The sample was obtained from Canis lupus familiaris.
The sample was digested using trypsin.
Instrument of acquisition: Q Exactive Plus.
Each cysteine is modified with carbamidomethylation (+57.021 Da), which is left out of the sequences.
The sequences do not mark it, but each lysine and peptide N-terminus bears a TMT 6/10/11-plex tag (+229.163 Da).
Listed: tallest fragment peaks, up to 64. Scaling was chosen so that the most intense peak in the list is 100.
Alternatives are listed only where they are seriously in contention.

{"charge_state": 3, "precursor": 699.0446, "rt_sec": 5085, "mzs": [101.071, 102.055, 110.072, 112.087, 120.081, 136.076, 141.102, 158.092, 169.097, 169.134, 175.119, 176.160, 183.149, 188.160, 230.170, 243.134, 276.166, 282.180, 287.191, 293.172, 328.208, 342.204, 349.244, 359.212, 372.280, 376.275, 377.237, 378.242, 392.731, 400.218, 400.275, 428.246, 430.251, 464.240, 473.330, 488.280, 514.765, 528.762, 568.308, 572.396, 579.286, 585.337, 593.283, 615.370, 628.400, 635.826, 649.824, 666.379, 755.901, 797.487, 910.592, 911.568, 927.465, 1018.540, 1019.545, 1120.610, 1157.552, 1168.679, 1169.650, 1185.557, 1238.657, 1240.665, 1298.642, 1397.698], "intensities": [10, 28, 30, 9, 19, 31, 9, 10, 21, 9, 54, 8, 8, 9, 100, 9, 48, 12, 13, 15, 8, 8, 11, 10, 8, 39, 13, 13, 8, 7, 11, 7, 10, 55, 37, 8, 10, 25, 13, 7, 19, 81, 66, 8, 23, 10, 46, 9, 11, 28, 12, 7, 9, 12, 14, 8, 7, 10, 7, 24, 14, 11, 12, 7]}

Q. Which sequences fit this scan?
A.
#1 RPAEEDEELVLPALER (firm)

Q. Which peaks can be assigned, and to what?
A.
- 102.055: imm E
- 112.087: imm R-NH3
- 141.102: int(PA-CO)
- 158.092: y1-NH3
- 169.097: int(PA)
- 175.119: y1
- 230.170: tag ion
- 243.134: int(EL)
- 282.180: int(LPA)
- 293.172: y5^2+
- 342.204: b4^2+
- 400.218: y3-NH3
- 464.240: b6^2+
- 488.280: y4
- 528.762: b7^2+
- 568.308: y5-NH3
- 585.337: y5
- 593.283: b8^2+
- 649.824: b9^2+
- 666.379: b4-NH3
- 755.901: b11^2+
- 797.487: y7
- 927.465: b6
- 1185.557: b8
- 1298.642: b9
- 1397.698: b10

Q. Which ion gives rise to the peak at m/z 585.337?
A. The signal at m/z 585.337 is annotated y5: the last 5 residues (PALER), charge 1+.

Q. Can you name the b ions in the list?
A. b4, b6, b7, b8, b9, b10 and b11.

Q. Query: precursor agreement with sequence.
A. The calculated value is m/z 699.0459, and the resulting error is -1.9 ppm.